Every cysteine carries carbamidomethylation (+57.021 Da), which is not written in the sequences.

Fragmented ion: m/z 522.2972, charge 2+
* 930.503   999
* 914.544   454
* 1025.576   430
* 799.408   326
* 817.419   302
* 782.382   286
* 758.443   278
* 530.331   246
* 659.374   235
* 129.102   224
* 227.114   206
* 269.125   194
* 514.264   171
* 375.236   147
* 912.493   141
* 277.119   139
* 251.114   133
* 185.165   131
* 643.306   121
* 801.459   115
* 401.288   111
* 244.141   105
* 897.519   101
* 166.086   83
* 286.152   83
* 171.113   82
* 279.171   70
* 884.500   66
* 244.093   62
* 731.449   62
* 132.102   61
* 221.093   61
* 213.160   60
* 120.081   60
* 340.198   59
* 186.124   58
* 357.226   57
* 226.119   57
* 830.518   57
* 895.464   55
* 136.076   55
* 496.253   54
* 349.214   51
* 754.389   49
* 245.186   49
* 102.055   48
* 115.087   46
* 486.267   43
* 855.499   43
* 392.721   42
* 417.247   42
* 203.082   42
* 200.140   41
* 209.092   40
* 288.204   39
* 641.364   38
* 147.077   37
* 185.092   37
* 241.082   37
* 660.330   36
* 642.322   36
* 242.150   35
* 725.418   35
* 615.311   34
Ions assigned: 102.055: a1, 132.102: y1, 245.186: y2, 269.125: b2-NH3, 286.152: b2, 357.226: a3, 401.288: y3, 486.267: a4, 496.253: b4-H2O, 514.264: b4, 530.331: y4, 615.311: a5, 641.364: y5-H2O, 643.306: b5, 659.374: y5, 758.443: y6, 782.382: b6-NH3, 799.408: b6, 884.500: a7, 895.464: b7-NH3, 897.519: y7-NH3, 912.493: b7, 914.544: y7
Call: ERVEERLL
Estimated probability: 0.99
PTMs: none
Formula: C44H78N14O15
Calculated mass: 1042.5771 Da
Mass error: +2.6 ppm
Share of listed intensity explained: 42%
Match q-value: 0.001
From protein: Large ribosomal subunit protein uL4m (mrpl-4, O17005)
Position in protein: 254-261
Observed mass: 1042.580 Da
Order not fixed by the main ion series: none

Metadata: Species of origin: Caenorhabditis elegans. The sample: strain: syp-4::ha(ie29); gfp::cosa-1(meIs8); genotype: HA-tagged SYP-4, GFP-tagged COSA-1; material: meiotic nuclei from germline; time: young adult (48 hours after L1); medium: peptone-enriched nematode growth medium with E. coli OP50; treatment: bait: anti-HA antibody (SYP-4::HA); extract: anti-HA immunoprecipitation, in-gel digestion. Digestion of the proteins employed chymotrypsin.